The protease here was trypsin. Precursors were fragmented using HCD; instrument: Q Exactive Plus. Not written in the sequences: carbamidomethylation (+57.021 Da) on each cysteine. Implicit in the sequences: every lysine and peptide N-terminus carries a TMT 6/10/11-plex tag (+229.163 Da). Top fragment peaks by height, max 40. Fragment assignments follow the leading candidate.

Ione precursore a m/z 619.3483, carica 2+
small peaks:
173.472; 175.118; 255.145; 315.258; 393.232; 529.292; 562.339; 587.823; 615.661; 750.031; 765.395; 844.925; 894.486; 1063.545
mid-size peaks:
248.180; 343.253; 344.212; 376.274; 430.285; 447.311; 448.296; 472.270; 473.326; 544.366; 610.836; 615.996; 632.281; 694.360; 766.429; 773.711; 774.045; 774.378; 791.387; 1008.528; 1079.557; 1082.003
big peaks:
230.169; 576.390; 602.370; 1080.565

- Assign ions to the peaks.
  y1 at 376.274; y2 at 447.311; y3 at 562.339; y5 at 766.429; y6 at 894.486; b1 at 344.212; b2 at 472.270; b3 at 529.292; b5 at 791.387; y2-NH3 at 430.285; parent-NH3 2+ at 610.836; cleaved tag at 230.169

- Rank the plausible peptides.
  1) NQGFDAK	99%

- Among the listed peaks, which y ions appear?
  y1, y2, y3, y5 and y6.

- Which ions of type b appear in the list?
  b1, b2, b3 and b5.

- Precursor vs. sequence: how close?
  The calculated m/z equals 619.3507; accordingly, the error equals -3.9 ppm.